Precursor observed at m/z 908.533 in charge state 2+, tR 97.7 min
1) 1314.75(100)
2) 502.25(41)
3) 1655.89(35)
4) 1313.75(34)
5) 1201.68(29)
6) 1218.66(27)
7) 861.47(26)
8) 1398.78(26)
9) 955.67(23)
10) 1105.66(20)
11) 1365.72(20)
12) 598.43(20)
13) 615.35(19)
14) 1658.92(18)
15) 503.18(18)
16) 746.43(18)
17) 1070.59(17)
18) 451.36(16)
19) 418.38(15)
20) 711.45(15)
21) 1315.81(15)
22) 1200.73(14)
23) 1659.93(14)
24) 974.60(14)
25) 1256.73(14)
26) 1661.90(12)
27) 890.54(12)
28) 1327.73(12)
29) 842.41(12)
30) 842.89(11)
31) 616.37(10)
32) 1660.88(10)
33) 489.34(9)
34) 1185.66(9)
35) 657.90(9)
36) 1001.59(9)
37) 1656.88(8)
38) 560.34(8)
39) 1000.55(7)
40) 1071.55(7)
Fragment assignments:
y1 +K(tmtpro)	451.36
y2 +F	598.43
y3 +L	711.45
y4 +M	842.41
y5 +L	955.67
y6 +D	1070.59
y7 +D	1185.66
y8 +A	1256.73
y9 +A	1327.73
y10 +A	1398.78
b1 +(tmtpro)-L	418.38
b2 +A	489.34
b3 +A	560.34
b5 +AD	746.43
b6 +D	861.47
b7 +L	974.60
b8 +M	1105.66
b9 +L	1218.66
b10 +F	1365.72
b9-H2O	1200.73
y6 M+1	1071.55
Proposed peptides:
#1 (tmtpro)-LAAADDLMLFK(tmtpro) - 0.99
PTMs: a TMTpro tag on the N-terminus and a TMTpro tag on K11; Elemental formula: C71[13C]14H140N14[15N]4O22S; Monoisotopic mass: 1815.0461 Da; Cleavages seen: 10 of 10; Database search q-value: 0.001; Neutral mass: 1815.051 Da; Termini: one end was not made by the enzyme; Order not fixed by the main ion series: none

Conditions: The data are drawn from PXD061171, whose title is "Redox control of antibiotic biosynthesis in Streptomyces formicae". Sample from Streptomyces formicae. Proteolytic enzyme: trypsin. Measured on Orbitrap Eclipse (CID). Fragment m/z values are accurate only to about 0.5.